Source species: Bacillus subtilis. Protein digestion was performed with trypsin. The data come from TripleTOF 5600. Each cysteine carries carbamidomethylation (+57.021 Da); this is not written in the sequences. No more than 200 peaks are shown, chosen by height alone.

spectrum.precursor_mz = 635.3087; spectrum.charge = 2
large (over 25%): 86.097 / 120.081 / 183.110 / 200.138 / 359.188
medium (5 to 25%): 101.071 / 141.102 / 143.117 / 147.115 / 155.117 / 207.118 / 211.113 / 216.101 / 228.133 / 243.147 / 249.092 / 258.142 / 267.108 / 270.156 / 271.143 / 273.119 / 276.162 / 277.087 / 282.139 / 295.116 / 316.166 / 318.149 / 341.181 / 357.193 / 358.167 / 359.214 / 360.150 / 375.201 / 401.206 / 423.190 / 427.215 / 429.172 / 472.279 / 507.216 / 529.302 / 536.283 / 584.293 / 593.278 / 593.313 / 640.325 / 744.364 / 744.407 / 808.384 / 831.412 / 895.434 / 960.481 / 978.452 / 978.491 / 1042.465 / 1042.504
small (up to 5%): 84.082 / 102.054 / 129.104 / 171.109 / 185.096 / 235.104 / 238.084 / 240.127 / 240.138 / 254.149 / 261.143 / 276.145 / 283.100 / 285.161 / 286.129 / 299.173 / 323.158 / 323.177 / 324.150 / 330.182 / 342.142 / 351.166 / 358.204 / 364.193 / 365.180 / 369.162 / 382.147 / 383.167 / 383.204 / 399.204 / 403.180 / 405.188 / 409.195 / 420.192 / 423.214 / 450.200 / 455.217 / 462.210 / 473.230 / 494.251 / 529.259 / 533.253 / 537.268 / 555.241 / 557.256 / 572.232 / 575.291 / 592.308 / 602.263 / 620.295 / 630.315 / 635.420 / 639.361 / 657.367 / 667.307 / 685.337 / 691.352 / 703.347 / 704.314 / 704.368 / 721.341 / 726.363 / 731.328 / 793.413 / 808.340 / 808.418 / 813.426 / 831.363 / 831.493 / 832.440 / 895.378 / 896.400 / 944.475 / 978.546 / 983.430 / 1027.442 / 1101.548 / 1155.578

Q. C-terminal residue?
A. The residue is lysine (K).

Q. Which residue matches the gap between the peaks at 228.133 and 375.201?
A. The observed gap, 147.068, agrees with the residue mass of phenylalanine (F), 147.068.

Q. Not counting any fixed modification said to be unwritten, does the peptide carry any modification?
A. Yes. What should be reported: oxidation on M9.

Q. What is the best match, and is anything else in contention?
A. NLFSSQGIM(ox)EK (prob. 99%)

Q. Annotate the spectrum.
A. y1 = 147.12; y3 = 423.19; y4 = 536.28; y6 = 721.34; y7 = 808.38; y8 = 895.43; y9 = 1042.50; y10 = 1155.58; b2 = 228.13; b3 = 375.20; y1-H2O = 129.10; y2-H2O = 258.14; y3-H2O = 405.19; y4-CH4SO = 472.28; y5-H2O = 575.29; y6-H2O = 703.35; y6-NH3 = 704.31; y9-CH4SO = 978.49; b3-H2O = 357.19; a2 = 200.14; int(SQG) = 273.12; int(QGI) = 299.17; int(GIM(ox)) = 318.15; int(SSQG) = 360.15; int(FSSQ) = 450.20; Imm-K-NH3 = 84.08; Imm-L/I = 86.10; Imm-Q = 101.07; Imm-E = 102.05; Imm-F = 120.08

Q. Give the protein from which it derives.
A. Small ribosomal subunit protein bS16 (rpsP, P21474), residues 72 to 82.

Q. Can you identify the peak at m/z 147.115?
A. m/z 147.115, ion y1, the last residue (K), charge 1+.

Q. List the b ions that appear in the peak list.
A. b2 and b3.

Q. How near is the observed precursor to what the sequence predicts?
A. Compared with the calculated m/z (635.3108), the error amounts to -3.3 ppm.